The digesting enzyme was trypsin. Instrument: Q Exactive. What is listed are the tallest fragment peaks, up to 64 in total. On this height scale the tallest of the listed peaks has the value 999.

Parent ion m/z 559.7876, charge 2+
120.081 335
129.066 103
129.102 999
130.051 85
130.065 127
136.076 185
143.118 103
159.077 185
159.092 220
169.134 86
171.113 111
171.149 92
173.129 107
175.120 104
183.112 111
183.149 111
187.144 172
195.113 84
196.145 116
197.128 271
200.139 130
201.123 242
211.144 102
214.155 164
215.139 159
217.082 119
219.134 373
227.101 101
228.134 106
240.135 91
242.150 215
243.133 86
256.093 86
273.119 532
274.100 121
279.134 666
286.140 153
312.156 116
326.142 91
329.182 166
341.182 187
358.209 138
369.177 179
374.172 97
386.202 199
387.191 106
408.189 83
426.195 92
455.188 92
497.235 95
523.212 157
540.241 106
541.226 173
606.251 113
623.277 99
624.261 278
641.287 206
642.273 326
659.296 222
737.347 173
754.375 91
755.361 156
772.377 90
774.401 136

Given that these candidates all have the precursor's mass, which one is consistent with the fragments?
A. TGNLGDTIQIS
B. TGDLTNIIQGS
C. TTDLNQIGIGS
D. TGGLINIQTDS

(A)
Match counts for b and y ions: 6 for A, 3 for B, 0 for C and 2 for D.

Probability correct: 99%
Interpreted peaks: y2 +IS 219.134, b2 +TG 159.077, b3 +N 273.119, b4 +L 386.202, b7 +GDT 659.296, b8 +I 772.377, y2-18 201.123, y3-18 329.182, b3-17 256.093, b4-17 369.177, b5-17 426.195, b6-18 540.241, b6-17 541.226, b7-18 641.287, b7-17 642.273, b8-18 754.375, b8-17 755.361, a4 358.209, LGD internal 286.140